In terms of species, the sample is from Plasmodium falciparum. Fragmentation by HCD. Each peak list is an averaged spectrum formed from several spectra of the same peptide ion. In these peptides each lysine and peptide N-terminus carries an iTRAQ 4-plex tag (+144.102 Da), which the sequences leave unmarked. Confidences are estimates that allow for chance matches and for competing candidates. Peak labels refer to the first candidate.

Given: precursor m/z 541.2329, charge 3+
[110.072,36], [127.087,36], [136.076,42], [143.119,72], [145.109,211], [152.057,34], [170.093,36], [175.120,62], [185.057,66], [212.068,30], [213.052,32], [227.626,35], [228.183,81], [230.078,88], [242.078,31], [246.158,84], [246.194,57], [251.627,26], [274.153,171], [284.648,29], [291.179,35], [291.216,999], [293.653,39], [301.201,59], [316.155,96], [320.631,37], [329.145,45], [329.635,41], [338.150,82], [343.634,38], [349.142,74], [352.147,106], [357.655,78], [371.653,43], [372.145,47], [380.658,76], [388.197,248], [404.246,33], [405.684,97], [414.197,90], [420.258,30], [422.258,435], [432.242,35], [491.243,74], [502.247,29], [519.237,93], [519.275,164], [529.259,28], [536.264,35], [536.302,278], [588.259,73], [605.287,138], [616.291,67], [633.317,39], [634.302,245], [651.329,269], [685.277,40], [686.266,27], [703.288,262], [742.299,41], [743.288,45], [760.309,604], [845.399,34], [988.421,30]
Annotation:
m/z 145.109: cleaved tag
m/z 230.078: internal-DN
m/z 246.158: a1
m/z 274.153: b1
m/z 291.216: y1
m/z 388.197: b2
m/z 404.246: y2-H2O
m/z 422.258: y2
m/z 491.243: a3
m/z 519.237: b3
m/z 519.275: y3-NH3
m/z 536.302: y3
m/z 588.259: b4-H3PO4
m/z 633.317: y4-H2O
m/z 634.302: y4-NH3
m/z 651.329: y4
m/z 703.288: b5-H3PO4
m/z 760.309: b6-H3PO4
m/z 988.421: b8-H3PO4
Ranked matches:
* ENMS[+79.9663]DGLDNMK, firm, 99%
Molecular formula: C56[13C]6H105N16[15N]2O26PS2 | Monoisotopic mass: 1620.6768 Da | Explained intensity: 65% | Bonds covered: 7 of 10